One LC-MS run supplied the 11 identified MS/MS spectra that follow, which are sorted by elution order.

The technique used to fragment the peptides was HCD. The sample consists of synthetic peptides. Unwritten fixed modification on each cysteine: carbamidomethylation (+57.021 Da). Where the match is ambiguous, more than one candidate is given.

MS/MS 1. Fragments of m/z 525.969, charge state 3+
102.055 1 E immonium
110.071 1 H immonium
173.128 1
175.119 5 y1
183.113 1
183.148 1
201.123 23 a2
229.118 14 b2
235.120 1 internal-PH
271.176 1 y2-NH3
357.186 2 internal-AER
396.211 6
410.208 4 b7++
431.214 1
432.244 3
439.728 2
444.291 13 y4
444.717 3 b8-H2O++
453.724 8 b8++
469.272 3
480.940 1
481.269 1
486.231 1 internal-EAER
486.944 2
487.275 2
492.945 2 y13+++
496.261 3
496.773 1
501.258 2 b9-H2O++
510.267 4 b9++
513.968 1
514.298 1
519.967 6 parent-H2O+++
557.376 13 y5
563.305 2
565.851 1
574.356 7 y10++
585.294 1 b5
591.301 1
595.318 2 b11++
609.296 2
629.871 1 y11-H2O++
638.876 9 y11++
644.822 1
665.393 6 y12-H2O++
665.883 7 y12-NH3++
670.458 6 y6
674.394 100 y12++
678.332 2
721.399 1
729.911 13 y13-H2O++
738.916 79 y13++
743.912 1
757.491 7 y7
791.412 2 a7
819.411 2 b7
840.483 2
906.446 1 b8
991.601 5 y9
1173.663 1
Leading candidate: VEAERPHSLIGVIR
Conf.: 99%
Measured neutral mass: 1574.885 Da
Residues the ladder does not order: P6-H7, V12-I13

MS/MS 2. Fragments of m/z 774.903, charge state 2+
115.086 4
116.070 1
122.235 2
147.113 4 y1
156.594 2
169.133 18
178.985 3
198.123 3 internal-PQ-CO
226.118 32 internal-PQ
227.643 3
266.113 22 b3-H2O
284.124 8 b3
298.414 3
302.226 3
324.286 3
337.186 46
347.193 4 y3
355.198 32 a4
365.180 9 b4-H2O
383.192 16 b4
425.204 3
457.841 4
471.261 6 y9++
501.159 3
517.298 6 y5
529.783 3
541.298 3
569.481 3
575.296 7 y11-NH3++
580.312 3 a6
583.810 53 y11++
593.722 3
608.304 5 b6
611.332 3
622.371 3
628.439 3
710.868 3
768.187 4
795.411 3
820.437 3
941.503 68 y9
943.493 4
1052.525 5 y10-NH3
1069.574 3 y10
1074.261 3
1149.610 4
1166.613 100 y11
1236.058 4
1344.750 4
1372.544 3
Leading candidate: EGPVPQPQAQGLAEK
Conf.: 99%
Measured neutral mass: 1547.791 Da
Residues the ladder does not order: E1-P3, P7-Q10, G11-L12, A13-E14

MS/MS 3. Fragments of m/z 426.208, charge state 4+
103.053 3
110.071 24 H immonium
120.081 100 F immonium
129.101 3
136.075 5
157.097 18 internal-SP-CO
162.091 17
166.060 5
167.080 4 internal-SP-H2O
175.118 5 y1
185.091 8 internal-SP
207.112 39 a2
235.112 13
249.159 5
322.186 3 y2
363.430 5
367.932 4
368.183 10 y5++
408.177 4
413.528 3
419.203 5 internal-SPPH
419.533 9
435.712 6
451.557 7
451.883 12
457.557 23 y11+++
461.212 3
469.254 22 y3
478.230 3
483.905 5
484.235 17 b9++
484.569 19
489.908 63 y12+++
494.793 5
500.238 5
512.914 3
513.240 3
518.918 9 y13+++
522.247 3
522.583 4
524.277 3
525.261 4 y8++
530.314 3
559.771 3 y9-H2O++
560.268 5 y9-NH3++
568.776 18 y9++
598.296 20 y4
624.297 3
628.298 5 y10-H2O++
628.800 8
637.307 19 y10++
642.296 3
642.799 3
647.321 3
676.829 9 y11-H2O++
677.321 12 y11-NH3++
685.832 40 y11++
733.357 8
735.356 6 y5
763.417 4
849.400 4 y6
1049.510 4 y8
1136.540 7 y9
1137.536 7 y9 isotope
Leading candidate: FSPPHSSLNHEFFR
Conf.: 99%
Measured neutral mass: 1700.803 Da
Residues the ladder does not order: S7-L8

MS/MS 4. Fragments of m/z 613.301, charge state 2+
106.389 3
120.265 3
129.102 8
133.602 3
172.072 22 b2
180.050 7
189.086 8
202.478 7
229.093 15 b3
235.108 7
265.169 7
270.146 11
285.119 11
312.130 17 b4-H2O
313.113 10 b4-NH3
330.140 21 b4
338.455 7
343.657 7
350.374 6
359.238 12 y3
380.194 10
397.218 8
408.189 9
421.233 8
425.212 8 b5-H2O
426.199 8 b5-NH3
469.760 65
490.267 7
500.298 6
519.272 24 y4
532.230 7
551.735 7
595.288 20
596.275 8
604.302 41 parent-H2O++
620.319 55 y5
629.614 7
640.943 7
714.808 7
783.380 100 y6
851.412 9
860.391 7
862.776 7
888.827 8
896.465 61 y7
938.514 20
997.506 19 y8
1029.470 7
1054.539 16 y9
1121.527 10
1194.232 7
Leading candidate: NGGTLYTCALR
Conf.: 99%
Measured neutral mass: 1224.587 Da
Residues the ladder does not order: N1-G2, A9-R11

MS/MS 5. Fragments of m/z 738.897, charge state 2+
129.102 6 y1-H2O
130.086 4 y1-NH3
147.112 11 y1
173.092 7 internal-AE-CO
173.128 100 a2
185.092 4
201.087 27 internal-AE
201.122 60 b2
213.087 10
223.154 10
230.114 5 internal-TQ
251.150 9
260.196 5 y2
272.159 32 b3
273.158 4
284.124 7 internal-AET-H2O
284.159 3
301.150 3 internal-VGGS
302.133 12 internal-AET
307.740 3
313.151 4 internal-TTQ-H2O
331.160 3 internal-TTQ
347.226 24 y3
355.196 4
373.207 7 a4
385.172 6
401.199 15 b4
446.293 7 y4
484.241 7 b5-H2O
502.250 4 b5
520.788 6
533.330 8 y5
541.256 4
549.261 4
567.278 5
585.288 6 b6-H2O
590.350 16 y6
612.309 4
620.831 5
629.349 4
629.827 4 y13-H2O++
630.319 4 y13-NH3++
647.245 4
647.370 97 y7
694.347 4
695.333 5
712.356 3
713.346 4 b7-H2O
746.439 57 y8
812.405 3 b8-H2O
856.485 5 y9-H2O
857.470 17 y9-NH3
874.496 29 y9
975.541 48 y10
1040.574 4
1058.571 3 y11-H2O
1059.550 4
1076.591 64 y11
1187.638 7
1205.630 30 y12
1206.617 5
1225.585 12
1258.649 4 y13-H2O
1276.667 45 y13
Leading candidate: SIAETTQVGGSVSLK
Conf.: 99%
Measured neutral mass: 1475.779 Da
Residues the ladder does not order: S1-I2

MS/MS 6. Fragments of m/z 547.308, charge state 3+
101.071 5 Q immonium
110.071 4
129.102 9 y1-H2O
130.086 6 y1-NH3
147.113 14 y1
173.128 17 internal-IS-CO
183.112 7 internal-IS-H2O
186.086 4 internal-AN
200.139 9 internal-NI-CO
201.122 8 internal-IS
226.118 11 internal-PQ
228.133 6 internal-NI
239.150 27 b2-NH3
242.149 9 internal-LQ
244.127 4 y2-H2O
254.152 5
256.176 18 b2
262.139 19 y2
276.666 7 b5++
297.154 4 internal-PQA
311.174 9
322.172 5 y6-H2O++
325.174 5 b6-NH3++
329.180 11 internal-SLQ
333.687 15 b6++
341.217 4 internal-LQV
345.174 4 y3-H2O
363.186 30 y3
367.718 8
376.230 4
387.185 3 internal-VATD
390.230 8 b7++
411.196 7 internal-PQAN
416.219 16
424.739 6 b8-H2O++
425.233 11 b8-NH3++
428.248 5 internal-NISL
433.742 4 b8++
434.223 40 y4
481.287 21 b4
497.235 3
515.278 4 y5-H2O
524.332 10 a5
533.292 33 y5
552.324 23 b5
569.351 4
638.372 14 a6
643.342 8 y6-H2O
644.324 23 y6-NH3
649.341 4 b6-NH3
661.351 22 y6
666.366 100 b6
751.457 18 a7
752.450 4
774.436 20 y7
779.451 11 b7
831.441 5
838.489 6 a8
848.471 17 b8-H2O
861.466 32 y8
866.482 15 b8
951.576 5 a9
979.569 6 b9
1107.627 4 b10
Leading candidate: VRPQANISLQVATDK
Conf.: 99%
Measured neutral mass: 1638.902 Da
Residues the ladder does not order: V1-R2, P3-Q4

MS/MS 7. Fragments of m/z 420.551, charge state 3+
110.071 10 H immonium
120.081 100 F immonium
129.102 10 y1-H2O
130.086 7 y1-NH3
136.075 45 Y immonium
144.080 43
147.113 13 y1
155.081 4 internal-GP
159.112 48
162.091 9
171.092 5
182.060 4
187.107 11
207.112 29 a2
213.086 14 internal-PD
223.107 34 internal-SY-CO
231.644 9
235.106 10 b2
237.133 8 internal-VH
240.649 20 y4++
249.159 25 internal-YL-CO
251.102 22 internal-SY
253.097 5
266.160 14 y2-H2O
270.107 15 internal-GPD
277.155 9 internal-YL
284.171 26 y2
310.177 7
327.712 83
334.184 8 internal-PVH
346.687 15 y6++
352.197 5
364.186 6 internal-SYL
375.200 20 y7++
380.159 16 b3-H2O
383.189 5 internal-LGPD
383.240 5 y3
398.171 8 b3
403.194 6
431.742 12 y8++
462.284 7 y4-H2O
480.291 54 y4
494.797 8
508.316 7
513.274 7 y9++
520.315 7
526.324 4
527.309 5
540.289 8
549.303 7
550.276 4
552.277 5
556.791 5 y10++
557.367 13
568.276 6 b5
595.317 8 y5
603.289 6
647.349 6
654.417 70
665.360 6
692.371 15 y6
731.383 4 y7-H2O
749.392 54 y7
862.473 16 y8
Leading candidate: FSYLGPDPVHK
Conf.: 99%
Measured neutral mass: 1258.631 Da
Residues the ladder does not order: none

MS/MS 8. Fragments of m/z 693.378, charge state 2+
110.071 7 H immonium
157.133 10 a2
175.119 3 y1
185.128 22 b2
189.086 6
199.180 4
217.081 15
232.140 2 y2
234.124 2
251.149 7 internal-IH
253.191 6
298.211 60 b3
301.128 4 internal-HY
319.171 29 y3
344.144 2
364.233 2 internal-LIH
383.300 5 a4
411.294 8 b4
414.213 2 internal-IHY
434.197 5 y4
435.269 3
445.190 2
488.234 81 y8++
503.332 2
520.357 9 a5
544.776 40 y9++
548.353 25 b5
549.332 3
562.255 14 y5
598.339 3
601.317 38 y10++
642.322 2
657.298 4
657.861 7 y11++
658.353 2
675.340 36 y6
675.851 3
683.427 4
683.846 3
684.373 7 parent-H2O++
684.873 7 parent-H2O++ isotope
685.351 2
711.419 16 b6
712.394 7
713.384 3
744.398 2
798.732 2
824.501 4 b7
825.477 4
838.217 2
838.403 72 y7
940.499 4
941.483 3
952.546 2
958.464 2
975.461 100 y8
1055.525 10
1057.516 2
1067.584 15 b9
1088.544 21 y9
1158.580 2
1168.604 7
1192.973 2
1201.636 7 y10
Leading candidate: ALLIHYIQDSGR
Conf.: 99%
Measured neutral mass: 1384.741 Da
Residues the ladder does not order: none

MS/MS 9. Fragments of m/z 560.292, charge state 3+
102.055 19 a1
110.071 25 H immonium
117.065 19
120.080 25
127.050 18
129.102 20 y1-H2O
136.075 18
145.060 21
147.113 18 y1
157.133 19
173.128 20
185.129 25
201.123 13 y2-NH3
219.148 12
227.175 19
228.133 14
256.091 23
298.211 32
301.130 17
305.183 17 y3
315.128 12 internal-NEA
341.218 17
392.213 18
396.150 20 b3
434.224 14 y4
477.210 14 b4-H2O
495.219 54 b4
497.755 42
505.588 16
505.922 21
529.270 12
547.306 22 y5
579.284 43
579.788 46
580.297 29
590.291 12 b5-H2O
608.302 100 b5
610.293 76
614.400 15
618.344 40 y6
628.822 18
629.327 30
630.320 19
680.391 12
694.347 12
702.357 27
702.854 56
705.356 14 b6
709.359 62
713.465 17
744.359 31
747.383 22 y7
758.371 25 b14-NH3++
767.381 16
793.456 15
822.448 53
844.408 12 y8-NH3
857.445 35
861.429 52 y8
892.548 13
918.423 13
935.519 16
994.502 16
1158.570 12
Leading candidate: EHEVIPLNEALESAK
Conf.: 99%
Measured neutral mass: 1677.854 Da
Residues the ladder does not order: E1-E3, S13-A14

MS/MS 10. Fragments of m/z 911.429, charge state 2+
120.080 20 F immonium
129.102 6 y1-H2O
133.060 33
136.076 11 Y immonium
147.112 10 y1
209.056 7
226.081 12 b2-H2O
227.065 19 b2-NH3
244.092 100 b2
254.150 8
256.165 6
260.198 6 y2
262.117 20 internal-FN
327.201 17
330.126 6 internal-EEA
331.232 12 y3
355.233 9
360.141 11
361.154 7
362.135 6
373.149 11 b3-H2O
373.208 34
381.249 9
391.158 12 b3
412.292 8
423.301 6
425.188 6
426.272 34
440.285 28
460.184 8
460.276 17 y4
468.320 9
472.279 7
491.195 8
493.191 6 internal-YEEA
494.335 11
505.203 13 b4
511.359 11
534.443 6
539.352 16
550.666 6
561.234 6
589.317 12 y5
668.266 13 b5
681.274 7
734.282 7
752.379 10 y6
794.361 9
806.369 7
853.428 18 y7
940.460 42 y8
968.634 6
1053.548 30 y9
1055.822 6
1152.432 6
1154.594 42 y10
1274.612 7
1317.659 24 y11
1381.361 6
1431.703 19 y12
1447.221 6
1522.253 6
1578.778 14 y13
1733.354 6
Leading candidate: DQFNYTLSTYEEALK
Conf.: 99%
Measured neutral mass: 1820.843 Da
Residues the ladder does not order: D1-Q2

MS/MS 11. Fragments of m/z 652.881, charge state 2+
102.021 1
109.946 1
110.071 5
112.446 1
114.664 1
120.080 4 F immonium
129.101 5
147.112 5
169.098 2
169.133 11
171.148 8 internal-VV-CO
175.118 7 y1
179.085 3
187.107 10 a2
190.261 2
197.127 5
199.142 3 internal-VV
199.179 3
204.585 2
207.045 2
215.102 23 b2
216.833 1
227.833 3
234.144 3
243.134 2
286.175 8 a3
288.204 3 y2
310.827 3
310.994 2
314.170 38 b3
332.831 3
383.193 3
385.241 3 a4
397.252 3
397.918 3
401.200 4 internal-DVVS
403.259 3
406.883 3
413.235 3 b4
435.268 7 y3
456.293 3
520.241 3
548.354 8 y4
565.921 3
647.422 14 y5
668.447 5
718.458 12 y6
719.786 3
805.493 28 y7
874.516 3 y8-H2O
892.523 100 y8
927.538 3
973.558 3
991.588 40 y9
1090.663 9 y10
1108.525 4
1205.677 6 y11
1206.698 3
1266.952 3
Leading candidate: VDVVSSAVIFLR
Conf.: 99%
Measured neutral mass: 1303.747 Da
Residues the ladder does not order: none